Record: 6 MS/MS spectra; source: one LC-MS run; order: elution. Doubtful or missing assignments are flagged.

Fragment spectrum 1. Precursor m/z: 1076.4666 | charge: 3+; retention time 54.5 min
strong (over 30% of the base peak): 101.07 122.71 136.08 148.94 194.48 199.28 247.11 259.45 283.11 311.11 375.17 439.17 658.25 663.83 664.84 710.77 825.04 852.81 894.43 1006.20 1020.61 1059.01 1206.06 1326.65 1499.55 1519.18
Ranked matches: {"M(+15.99)YQGGAGGPPTGHADDDDAAPSGAGAGPKIEEVD at M+1": 0.60, "anything else": 0.40}
Peak labels:
- 1326.65: y14
- 663.83: y14^2+
- 311.11: b2
- 439.17: b3
- 247.11: b2-CH4SO
- 375.17: b3-CH4SO
- 283.11: a2
- 101.07: imm. Q
- 136.08: imm. Y

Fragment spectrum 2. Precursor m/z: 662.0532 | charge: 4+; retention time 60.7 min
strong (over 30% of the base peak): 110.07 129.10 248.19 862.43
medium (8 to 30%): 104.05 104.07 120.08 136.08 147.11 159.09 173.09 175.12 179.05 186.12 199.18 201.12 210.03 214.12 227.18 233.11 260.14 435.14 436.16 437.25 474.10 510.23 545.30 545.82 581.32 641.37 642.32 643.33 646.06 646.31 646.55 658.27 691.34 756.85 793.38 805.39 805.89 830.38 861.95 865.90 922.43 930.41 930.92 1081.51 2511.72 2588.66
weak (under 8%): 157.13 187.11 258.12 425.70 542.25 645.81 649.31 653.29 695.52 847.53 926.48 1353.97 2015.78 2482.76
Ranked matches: {"HKEDM(+15.99)KEAFNDERPWYDVYR at M+1": 0.90}
Peak labels:
- 175.12: y1
- 437.25: y3
- 642.32: y9^2+
- 756.85: y11^2+
- 830.38: y12^2+
- 865.90: y13^2+
- 930.41: y14^2+
- 510.23: b4
- 104.05: imm. M
- 110.07: imm. H
- 120.08: imm. F
- 136.08: imm. Y
- 159.09: imm. W
- 930.92: y14^2+ isotope

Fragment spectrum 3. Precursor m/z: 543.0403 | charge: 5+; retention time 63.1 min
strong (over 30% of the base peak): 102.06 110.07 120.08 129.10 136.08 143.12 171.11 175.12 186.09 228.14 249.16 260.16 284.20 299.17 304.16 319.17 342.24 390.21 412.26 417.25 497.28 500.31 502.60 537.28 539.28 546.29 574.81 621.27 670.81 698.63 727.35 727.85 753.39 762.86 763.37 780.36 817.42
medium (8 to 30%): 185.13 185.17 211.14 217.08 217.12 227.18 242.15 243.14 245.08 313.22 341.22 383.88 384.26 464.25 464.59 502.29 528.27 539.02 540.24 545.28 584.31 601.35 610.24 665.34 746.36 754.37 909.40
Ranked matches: {"DEMKDSNFHDPERESFEAELER at M+1": 0.90}
Peak labels:
- 175.12: y1
- 304.16: y2
- 417.25: y3
- 546.29: y4
- 245.08: b2
- 610.24: b10^2+
- 698.63: b17^3+
- 528.27: y4-H2O
- 217.08: a2
- 102.06: imm. E
- 110.07: imm. H
- 120.08: imm. F

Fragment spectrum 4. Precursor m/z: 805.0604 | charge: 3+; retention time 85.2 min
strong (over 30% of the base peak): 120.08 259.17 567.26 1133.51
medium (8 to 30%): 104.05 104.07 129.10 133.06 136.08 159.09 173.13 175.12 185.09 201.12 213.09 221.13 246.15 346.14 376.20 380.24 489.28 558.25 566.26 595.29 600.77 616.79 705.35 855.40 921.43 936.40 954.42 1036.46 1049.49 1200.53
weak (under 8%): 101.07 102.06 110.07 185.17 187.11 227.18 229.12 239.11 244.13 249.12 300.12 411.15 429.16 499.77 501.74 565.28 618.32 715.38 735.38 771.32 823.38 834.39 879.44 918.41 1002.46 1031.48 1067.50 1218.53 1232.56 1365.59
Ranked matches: {"FTSGTVETMLLVPDSESEISNR at M+1": 0.99}
Peak labels:
- 175.12: y1
- 376.20: y3
- 489.28: y4
- 618.32: y5
- 705.35: y6
- 834.39: y7
- 921.43: y8
- 1036.46: y9
- 1133.51: y10
- 567.26: y10^2+
- 1232.56: y11
- 616.79: y11^2+
- 249.12: b2
- 823.38: b8
- 954.42: b9
- 1067.50: b10
- 558.25: y10-H2O^2+
- 1049.49: b10-H2O
- 221.13: a2
- 173.13: int. TV-CO
- 185.09: int. PD-CO
- 201.12: int. TV
- 213.09: int. PD
- 227.18: int. LL
- 229.12: int. VE
- 300.12: int. PDS
- 429.16: int. PDSE
- 102.06: imm. E
- 104.05: imm. M
- 120.08: imm. F

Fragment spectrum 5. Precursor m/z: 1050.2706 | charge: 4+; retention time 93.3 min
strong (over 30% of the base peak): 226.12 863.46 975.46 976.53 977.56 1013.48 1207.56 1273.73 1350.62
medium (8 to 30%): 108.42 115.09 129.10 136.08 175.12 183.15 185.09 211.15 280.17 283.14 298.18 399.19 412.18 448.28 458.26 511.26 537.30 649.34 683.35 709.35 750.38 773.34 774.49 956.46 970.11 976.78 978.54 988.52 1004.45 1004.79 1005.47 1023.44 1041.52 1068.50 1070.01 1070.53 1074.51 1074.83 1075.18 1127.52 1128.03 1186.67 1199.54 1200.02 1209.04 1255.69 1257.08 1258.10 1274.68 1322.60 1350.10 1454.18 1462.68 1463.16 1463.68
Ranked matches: {"SDPVIHTLLPLSPQGEVC(+57.02)DINGTC(+57.02)LDAADDELFRLSTK at M+1": 0.90}
Peak labels:
- 448.28: y4
- 683.35: y12^2+
- 956.46: y17^2+
- 1013.48: y18^2+
- 1070.01: y19^2+
- 1127.52: y20^2+
- 1207.56: y21^2+
- 1257.08: y22^2+
- 1350.10: y24^2+
- 1462.68: y26^2+
- 975.46: y26^3+
- 1004.45: y27^3+
- 1074.51: y29^3+
- 399.19: b4
- 649.34: b6
- 750.38: b7
- 863.46: b8
- 976.53: b9
- 537.30: b10^2+
- 1186.67: b11
- 1273.73: b12
- 129.10: y1-H2O
- 1463.68: y13-NH3
- 1454.18: y26-NH3^2+
- 1255.69: b12-H2O
- 185.09: int. SP
- 283.14: int. PQG
- 412.18: int. PQGE
- 1004.79: y27^3+ isotope

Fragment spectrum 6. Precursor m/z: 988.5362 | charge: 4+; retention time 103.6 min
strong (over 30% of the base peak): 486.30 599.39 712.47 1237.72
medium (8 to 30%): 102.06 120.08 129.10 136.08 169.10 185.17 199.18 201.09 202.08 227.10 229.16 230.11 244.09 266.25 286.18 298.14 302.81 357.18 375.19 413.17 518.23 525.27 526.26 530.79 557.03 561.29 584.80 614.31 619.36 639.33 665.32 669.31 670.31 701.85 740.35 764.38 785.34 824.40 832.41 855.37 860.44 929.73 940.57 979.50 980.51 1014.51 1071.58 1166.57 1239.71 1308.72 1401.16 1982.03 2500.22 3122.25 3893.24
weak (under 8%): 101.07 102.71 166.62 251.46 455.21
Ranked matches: {"SSSISVAEVATTALSNLLLDPELAEEAPAEDIILPLTR at M+2": 0.55, "anything else": 0.45}
Peak labels:
- 486.30: y4
- 599.39: y5
- 712.47: y6
- 940.57: y8
- 1237.72: y11
- 619.36: y11^2+
- 375.19: b4
- 561.29: b6
- 860.44: b9
- 980.51: y18-NH3^2+
- 244.09: b3-H2O
- 357.18: b4-H2O
- 614.31: b7-H2O
- 1014.51: b11-H2O
- 169.10: int. AP
- 201.09: int. AE
- 202.08: int. SN
- 227.10: int. PE
- 286.18: int. TAL
- 298.14: int. EAP
- 413.17: int. PAED
- 455.21: int. LDPE
- 669.31: int. PELAEE
- 102.06: imm. E
- 670.31: int. PELAEE isotope

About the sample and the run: This one is from Marchantia polymorpha. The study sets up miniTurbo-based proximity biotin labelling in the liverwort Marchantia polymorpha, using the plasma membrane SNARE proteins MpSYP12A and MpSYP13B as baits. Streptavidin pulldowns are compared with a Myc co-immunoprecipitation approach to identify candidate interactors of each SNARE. Streptavidin or Myc-Trap pulldown, on-bead trypsin digestion, stage-tip desalting; nanoLC C18 (EASY-nLC) coupled to Q Exactive (Plus), DDA Top10/Top15 HCD. The protease used was trypsin. The instrument in this experiment was Q Exactive; ions were fragmented by HCD.